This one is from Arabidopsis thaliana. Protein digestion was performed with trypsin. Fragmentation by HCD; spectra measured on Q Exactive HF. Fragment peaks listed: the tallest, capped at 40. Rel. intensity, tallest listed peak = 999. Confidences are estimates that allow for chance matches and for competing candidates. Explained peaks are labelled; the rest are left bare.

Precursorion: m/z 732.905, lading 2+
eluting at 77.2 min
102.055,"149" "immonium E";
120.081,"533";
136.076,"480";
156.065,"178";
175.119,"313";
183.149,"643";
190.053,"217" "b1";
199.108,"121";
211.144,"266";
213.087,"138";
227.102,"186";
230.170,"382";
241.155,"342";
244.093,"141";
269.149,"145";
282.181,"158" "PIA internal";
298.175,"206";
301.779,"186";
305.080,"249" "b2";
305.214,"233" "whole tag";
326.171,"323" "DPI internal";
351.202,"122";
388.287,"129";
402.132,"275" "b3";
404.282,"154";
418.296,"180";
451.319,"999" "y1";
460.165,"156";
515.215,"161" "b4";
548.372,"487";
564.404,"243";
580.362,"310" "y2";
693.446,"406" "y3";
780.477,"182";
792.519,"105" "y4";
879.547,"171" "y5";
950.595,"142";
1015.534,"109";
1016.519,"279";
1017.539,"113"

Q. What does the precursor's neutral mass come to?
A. The value is 1463.795 Da, the product of (m/z − 1.00728) and 2.

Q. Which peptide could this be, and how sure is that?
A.
1. [+42.0106]-M[+15.9949]DPIASVLEK[+304.2071] [90%]

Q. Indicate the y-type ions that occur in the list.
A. y1, y2, y3, y4 and y5.

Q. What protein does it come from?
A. Uncharacterized protein (At1g11320, A0A654E8W4), residues 1 to 10; the same sequence is also encoded elsewhere (other genes: 2).

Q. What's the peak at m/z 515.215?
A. m/z 515.215 is labelled b4, which refers to the first 4 residues (MDPI), charge 1+.